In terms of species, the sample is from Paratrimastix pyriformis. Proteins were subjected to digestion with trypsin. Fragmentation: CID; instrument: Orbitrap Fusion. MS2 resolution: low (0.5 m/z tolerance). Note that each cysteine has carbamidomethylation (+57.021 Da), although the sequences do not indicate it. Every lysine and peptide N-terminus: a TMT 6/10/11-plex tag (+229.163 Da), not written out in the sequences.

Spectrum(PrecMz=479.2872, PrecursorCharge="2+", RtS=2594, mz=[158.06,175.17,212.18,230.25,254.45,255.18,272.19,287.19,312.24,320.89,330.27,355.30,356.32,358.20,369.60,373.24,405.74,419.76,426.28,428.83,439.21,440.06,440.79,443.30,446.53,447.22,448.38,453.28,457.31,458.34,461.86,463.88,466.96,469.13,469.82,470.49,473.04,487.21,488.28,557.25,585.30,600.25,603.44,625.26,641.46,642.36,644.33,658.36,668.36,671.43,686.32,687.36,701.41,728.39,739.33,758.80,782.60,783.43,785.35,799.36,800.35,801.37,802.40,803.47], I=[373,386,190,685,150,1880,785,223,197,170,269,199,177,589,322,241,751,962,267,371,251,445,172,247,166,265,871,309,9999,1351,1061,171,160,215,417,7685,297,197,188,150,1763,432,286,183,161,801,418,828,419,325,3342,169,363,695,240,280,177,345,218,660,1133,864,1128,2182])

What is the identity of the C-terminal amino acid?
It is arginine (R).

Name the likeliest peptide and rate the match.
1. GALNTPR [0.99]

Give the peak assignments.
y1+: 175.17
y2+: 272.19
y3+: 373.24
y5+: 600.25
y6+: 671.43
b1+: 287.19
b2+: 358.20
b4+: 585.30
b5+: 686.32
b6+: 783.43
y1-NH3+: 158.06
y2-NH3+: 255.18
y4-H2O+: 469.13
b3-H2O+: 453.28
b5-H2O+: 668.36
a2+: 330.27
a3+: 443.30
a5+: 658.36
p-H2O++: 470.49
b5+ iso1: 687.36

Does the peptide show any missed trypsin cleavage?
No missed cleavages.

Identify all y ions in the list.
y1, y2, y3, y5 and y6.